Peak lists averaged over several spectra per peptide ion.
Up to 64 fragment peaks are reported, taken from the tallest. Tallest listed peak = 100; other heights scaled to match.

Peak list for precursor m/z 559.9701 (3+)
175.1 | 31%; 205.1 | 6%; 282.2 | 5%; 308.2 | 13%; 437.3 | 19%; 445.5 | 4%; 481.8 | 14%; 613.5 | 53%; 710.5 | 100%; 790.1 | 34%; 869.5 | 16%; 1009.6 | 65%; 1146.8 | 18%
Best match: VFDAVHGLEPPLLDR [fairly high]
Modifications: none; Elemental formula: C77H120N20O22; Calculated mass: 1676.8886 Da; Share of listed intensity explained: 80%; Bond coverage: 6 of 14; Order not shown by the fragments: F2-V5, G7-E9, P11-D14
Peak identities: 710.5 y6, 1009.6 y9, 613.5 y5, 790.1 y14(2+), 175.1 y1, 1146.8 y10

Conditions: Sample species: Zea mays. Fragmentation was done with HCD. Expect fragment mass errors of up to 0.5 m/z.